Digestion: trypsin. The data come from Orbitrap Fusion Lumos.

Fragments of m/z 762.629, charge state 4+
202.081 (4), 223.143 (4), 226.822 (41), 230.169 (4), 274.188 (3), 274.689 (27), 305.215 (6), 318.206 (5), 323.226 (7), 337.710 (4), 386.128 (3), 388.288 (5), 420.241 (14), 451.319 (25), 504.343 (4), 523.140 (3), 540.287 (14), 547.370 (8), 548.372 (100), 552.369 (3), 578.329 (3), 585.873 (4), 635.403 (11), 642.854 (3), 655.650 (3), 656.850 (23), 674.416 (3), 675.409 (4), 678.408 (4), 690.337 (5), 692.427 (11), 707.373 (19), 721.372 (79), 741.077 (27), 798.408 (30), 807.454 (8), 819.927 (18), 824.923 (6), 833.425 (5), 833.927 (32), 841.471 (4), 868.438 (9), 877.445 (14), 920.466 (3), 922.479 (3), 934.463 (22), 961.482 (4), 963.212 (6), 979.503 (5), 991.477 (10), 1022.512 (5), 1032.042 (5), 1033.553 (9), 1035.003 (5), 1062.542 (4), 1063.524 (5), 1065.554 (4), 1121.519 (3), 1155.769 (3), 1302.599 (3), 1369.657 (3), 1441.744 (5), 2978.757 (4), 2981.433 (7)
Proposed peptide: [TMTpro]-DVRPPAGWEEPGASNNSGDN[Deamidated]GSPK[TMTpro]
ID confidence: 99%
Other contenders: -
PTMs: a TMTpro tag on the N-terminus, deamidation on N20 and a TMTpro tag on K24 | Formula: C117[13C]14H201N33[15N]4O46 | Matched intensity: 65% | Backbone bonds with an ion: 16 of 23 | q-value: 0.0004 | Residues whose order the peaks leave open: V2-R3, P4-E9, P11-G12
Identified fragments: 451.319 is y1, 548.372 is y2, 274.689 is y2^2, 635.403 is y3, 318.206 is y3^2, 692.427 is y4, 807.454 is y5, 922.479 is y6, 979.503 is y7, 420.241 is b1, 675.409 is b3, 656.850 is b9^2, 1441.744 is b10, 721.372 is b10^2, 798.408 is b12^2, 833.927 is b13^2, 877.445 is b14^2, 934.463 is b15^2, 991.477 is b16^2, 1035.003 is b17^2, 1063.524 is b18^2, 674.416 is y4-H2O, 337.710 is y4-H2O^2, 961.482 is y7-H2O, 824.923 is b13-H2O^2, 868.438 is b14-H2O^2, 202.081 is SN internal, 305.215 is whole tag